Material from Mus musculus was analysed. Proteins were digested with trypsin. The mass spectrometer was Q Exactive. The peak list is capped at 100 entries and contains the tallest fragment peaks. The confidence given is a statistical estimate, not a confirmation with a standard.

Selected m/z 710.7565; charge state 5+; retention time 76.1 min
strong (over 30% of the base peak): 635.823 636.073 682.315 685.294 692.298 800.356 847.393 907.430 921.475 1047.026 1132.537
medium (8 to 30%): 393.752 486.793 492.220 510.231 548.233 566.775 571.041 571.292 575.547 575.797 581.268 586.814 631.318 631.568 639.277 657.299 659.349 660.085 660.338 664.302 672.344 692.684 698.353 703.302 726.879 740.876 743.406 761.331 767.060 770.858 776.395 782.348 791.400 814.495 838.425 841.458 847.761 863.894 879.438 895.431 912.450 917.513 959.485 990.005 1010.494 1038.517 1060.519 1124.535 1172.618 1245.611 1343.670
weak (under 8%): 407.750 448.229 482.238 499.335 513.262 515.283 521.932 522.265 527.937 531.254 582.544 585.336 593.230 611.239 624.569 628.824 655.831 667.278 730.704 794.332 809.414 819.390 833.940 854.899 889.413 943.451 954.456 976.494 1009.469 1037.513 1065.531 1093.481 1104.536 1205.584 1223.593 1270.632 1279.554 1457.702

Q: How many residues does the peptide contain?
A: It contains 31 residues.

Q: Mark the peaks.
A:
- y6, 703.302
- y7, 800.356
- y9, 1010.494
- y10, 1124.535
- y11, 1223.593
- y13, 1457.702
- y28^3, 1060.519
- b4, 499.335
- b7, 814.495
- b7^2, 407.750
- b10, 1172.618
- b10^2, 586.814
- b12^2, 672.344
- b13^2, 740.876
- b14^2, 791.400
- b14^3, 527.937
- b16^2, 921.475
- b17^2, 990.005
- b17^3, 660.338
- b18^2, 1047.026
- b18^3, 698.353
- b19^3, 730.704
- b20^3, 776.395
- b21^3, 809.414
- b22^2, 1270.632
- y6-H2O, 685.294
- y7-H2O, 782.348
- y8-H2O, 895.431
- y11-H2O, 1205.584
- b18-NH3^2, 1038.517
- int(NPHV), 448.229
- int(PTGYE), 548.233

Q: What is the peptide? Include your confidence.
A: IRTKPFAWGDGNHTLFHNPHVNPLPTGYEHP
Probability correct: 0.99
Alternatives: none close

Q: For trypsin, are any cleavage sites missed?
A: Yes: after R2 (1 in all).

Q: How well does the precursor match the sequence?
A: The theoretical m/z is 710.7571, which gives an error of -0.8 ppm.

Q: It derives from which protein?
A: Cytochrome c oxidase subunit 6A2, mitochondrial (Cox6a2, P43023), residues 67 to 97.